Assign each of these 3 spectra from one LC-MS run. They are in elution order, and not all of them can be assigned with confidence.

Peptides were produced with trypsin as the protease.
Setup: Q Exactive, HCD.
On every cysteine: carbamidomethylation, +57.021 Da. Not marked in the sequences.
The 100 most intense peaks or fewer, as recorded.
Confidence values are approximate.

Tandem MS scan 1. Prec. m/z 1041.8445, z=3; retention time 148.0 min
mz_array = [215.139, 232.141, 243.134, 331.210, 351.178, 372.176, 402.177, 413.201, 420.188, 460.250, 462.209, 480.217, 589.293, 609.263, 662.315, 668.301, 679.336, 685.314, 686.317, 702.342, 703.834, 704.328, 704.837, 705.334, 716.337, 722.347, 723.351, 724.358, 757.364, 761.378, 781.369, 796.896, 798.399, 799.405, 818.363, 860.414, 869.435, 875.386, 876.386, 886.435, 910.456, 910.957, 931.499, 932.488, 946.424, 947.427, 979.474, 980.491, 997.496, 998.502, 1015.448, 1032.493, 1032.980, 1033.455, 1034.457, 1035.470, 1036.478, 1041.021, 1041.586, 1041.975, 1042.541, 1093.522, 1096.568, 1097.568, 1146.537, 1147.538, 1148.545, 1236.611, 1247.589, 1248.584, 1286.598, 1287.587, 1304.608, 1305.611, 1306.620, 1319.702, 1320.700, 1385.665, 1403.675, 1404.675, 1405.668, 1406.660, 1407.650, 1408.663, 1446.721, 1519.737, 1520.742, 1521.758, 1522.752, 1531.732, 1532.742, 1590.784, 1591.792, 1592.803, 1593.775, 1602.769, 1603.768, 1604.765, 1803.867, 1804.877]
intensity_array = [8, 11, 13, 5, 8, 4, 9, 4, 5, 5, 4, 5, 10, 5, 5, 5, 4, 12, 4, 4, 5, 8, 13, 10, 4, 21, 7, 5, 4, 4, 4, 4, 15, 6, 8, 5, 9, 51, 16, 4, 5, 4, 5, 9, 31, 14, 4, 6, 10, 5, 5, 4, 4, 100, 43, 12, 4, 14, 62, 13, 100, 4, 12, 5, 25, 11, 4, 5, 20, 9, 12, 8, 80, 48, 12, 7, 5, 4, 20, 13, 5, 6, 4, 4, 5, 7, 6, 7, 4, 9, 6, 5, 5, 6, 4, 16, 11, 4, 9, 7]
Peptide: IEEH[+15.9949]AKPISDSNAIAQVGTISAGNDEEVGR (confidence 0.70)
Labelled peaks: a2 at 215.139, y2 at 232.141, b2 at 243.134, y3 at 331.210, b3 at 372.176, int PISD at 413.201, y4 at 460.250, y5 at 589.293, y14^2+ at 702.342, y6 at 704.328, b13^2+ at 704.837, b13^2+ M+1 at 705.334, y15-H2O^2+ at 757.364, b14^2+ at 761.378, b15^2+ at 796.896, y7 at 818.363, y8 at 875.386, y8 M+1 at 876.386, b17^2+ at 910.456, b17^2+ M+1 at 910.957, y9 at 946.424, y9 M+1 at 947.427, b19-H2O^2+ at 980.491, y10-H2O at 1015.448, y10 at 1033.455, y10 M+1 at 1034.457, y11 at 1146.537, y11 M+1 at 1147.538, y11 M+2 at 1148.545, y12 at 1247.589, y12 M+1 at 1248.584, y13-H2O at 1286.598, y13 at 1304.608, y13 M+1 at 1305.611, y13 M+2 at 1306.620, y14-H2O at 1385.665, y14 at 1403.675, y14 M+1 at 1404.675, y14 M+2 at 1405.668, y14 M+3 at 1406.660, b13 at 1408.663, b14 at 1521.758, b14 M+1 at 1522.752, y15 at 1531.732, y15 M+1 at 1532.742, b15 at 1592.803, y16 at 1602.769, y16 M+1 at 1603.768, y16 M+2 at 1604.765

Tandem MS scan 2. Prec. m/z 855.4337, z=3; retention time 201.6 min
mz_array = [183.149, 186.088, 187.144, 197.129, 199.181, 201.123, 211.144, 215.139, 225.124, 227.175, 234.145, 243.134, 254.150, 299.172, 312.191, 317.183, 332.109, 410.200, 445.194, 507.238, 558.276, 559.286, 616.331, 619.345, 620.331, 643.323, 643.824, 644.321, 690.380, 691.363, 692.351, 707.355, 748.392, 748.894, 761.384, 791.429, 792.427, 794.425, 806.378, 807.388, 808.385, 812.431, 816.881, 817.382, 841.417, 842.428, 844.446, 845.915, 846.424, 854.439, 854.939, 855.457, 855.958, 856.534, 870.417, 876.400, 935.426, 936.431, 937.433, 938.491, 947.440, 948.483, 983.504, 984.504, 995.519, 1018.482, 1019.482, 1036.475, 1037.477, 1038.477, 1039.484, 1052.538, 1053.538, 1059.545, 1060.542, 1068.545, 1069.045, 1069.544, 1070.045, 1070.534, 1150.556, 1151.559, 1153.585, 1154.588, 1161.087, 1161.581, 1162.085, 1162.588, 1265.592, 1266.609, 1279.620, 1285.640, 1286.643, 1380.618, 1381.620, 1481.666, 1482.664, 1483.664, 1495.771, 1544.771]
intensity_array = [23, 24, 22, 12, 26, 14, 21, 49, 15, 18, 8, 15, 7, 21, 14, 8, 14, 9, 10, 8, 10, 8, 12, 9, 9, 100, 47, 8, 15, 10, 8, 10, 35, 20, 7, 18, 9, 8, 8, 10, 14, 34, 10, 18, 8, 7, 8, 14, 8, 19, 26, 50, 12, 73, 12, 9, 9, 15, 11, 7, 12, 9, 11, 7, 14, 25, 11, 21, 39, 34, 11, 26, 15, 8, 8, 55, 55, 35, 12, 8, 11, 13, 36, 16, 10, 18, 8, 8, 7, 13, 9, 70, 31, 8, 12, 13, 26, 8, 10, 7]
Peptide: ELGQPIIMHDYITGGFTANTGLSK isolated at M+1 (confidence 0.90)
Labelled peaks: a2 at 215.139, b2-H2O at 225.124, y2 at 234.145, b2 at 243.134, int LGQ at 299.172, b4-H2O at 410.200, y6 at 619.345, y7 at 690.380, int PIIMHD at 707.355, y8 at 791.429, y8 M+1 at 792.427, y16^2+ at 841.417, y9 at 938.491, y10 at 995.519, y11 at 1052.538, y11 M+1 at 1053.538, y20-H2O^2+ at 1059.545, y20^2+ at 1068.545, y20^2+ M+1 at 1069.045, y20^2+ M+2 at 1069.544, y20^2+ M+3 at 1070.045, y12 at 1153.585, y12 M+1 at 1154.588, y22^2+ at 1161.087, y22^2+ M+1 at 1161.581, y22^2+ M+2 at 1162.085, y22^2+ M+3 at 1162.588, b11-H2O at 1279.620, y15 at 1544.771

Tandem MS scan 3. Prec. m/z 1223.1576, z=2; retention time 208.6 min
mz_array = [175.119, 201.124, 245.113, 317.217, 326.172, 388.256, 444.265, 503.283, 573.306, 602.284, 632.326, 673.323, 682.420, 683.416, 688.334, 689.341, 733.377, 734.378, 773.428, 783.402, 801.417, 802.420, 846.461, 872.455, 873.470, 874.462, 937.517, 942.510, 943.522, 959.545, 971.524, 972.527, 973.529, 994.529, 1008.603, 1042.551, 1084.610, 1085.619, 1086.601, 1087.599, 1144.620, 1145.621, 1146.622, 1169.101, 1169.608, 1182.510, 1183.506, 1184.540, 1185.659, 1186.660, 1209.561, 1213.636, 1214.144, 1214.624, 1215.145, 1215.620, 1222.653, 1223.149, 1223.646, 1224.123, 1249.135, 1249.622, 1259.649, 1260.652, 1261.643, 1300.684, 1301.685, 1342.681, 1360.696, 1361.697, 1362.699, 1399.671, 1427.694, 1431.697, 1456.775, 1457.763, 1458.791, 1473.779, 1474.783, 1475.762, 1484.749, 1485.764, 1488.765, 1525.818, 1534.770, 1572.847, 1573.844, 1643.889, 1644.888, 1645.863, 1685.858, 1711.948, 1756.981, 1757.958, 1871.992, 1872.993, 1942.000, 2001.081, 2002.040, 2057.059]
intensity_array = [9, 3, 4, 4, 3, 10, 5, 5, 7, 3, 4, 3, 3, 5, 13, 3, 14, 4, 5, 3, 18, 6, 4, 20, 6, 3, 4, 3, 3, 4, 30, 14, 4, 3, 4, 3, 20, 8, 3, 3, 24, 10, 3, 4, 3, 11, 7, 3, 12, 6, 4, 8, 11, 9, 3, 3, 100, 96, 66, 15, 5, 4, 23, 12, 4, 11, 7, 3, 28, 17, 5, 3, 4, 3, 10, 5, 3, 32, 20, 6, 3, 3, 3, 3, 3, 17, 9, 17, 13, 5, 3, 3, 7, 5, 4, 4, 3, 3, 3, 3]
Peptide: KAMLEDIAVLTN[+0.9840]GQLITEDAGLK isolated at M+1 (confidence 0.90)
Labelled peaks: y3 at 317.217, y4 at 388.256, b4 at 444.265, y5 at 503.283, b5 at 573.306, y6 at 632.326, b6 at 688.334, b6 M+1 at 689.341, y7 at 733.377, y7 M+1 at 734.378, a7 at 773.428, b7-H2O at 783.402, b7 at 801.417, b7 M+1 at 802.420, y8 at 846.461, b8 at 872.455, y9-NH3 at 942.510, y9 at 959.545, b9 at 971.524, b9 M+1 at 972.527, b9 M+2 at 973.529, b10 at 1084.610, b10 M+1 at 1085.619, y10 at 1087.599, y11 at 1144.620, y11 M+1 at 1145.621, y11 M+2 at 1146.622, b11 at 1185.659, b11 M+1 at 1186.660, parent-H2O^2+ at 1213.636, parent-H2O^2+ M+1 at 1214.144, parent^2+ at 1222.653, parent^2+ M+1 at 1223.149, parent^2+ M+2 at 1223.646, y12 at 1259.649, y12 M+1 at 1260.652, b12 at 1300.684, b12 M+1 at 1301.685, y13-H2O at 1342.681, y13 at 1360.696, y13 M+1 at 1361.697, y13 M+2 at 1362.699, y14 at 1473.779, y14 M+1 at 1474.783, y15 at 1572.847, y15 M+1 at 1573.844, y16 at 1643.889, y16 M+1 at 1644.888, y17 at 1756.981, y18 at 1871.992, y18 M+1 at 1872.993, b19 at 2057.059